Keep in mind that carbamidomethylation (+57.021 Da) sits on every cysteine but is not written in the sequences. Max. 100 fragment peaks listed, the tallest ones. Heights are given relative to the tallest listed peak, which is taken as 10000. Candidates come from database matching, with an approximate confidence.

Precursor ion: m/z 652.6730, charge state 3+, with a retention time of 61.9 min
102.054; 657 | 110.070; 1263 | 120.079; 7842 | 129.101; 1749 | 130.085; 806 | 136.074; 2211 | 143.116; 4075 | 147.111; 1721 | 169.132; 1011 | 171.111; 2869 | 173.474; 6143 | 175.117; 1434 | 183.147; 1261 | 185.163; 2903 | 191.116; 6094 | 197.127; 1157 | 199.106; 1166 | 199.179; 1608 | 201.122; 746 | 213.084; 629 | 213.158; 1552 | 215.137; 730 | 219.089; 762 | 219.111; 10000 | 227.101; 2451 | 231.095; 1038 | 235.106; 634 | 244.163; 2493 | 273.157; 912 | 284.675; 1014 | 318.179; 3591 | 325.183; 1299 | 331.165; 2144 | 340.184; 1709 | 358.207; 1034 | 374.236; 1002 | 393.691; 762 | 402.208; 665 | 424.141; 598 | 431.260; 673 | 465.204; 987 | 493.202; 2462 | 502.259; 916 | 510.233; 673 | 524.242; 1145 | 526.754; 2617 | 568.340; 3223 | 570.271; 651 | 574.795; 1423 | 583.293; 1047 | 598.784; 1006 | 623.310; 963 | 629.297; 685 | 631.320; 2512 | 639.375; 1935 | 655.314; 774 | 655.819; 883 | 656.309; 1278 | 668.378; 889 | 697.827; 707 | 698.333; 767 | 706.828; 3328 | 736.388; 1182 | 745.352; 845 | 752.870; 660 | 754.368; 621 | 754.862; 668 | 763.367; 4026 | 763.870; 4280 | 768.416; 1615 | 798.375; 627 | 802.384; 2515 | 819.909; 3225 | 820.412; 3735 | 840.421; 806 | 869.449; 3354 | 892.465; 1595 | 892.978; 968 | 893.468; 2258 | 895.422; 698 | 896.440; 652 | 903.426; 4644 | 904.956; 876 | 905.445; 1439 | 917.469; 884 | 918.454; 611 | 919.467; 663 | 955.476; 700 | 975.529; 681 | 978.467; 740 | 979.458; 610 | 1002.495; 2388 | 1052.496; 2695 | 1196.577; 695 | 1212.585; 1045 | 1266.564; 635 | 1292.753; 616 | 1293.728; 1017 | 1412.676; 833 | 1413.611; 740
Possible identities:
1. FAVIITDGHVTGNPCGGIK: 99%
Mods: only the fixed ones; Chemical formula: C86H138N24O26S; Calculated monoisotopic mass: 1954.9935 Da; Intensity explained: 55%; Bond coverage: 15 of 18; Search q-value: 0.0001; Organism: Labeo rohita; Measured neutral mass: 1954.997 Da; Residues whose order the peaks leave open: P14-C15, G16-I18
Peak identities:
110.07  imm H
120.08  imm F
129.10  y1-H2O+
130.09  y1-NH3+
143.12  int. AV-CO
147.11  y1+
171.11  int. AV
185.16  int. VI-CO
191.12  a2+
197.13  int. IT-H2O
201.12  int. VT
213.16  int. VI
215.14  int. IT
219.11  b2+
318.18  b3+
374.24  y4+
431.26  b4+
570.27  y11++
598.78  y12++
631.32  y6+
656.31  y13++
697.83  y14-H2O++
698.33  y14-H2O++ iso1
706.83  y14++
745.35  y7+
754.37  y15-H2O++
754.86  y15-NH3++
763.37  y15++
763.87  y15++ iso1
802.38  y8+
819.91  y16++
820.41  y16++ iso1
869.45  y17++
896.44  b18-H2O++
903.43  y9+
904.96  y18++
905.45  b18++
1002.50  y10+
1196.58  y12+

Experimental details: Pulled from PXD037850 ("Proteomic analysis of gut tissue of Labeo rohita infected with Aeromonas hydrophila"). Source species: Labeo rohita. Digestion: trypsin. The measurements used Orbitrap Fusion as the mass spectrometer and HCD for fragmentation.